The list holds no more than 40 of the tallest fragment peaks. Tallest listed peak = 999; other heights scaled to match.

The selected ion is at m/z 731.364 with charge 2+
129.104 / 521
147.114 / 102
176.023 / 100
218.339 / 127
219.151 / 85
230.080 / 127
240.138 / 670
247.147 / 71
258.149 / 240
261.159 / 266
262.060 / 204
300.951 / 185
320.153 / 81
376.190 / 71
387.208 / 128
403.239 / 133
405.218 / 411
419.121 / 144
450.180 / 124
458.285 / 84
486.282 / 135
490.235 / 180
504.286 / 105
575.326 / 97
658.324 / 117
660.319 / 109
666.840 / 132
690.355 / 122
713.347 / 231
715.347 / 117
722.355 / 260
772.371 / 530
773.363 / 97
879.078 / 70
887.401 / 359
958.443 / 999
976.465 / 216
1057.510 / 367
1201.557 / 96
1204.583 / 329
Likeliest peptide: EKFVAN[+0.9840]GGPAGGDGGK (confidence 99%)
Monoisotopic mass: 1460.6896 Da
Intensity explained: 78%
Bond coverage: 12 of 15
Labelled peaks:
m/z 129.104: y1-H2O
m/z 147.114: y1
m/z 219.151: internal-FV-CO
m/z 230.080: internal-N[+0.9840]GG
m/z 240.138: b2-H2O
m/z 247.147: internal-FV
m/z 258.149: b2
m/z 261.159: y3
m/z 376.190: y4
m/z 387.208: b3-H2O
m/z 405.218: b3
m/z 486.282: b4-H2O
m/z 490.235: y6
m/z 504.286: b4
m/z 575.326: b5
m/z 658.324: y8
m/z 666.840: y15++
m/z 690.355: b6
m/z 715.347: y9
m/z 722.355: prec-H2O++
m/z 772.371: y10
m/z 887.401: y11
m/z 958.443: y12
m/z 1057.510: y13
m/z 1201.557: b13
m/z 1204.583: y14

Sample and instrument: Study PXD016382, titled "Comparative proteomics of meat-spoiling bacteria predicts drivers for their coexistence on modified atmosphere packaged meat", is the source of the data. Conditions of this sample: material: bacterial cells; medium: meat simulation medium; time: exponential growth phase. The peptides result from digestion with trypsin. Measured on Q Exactive HF-X (HCD).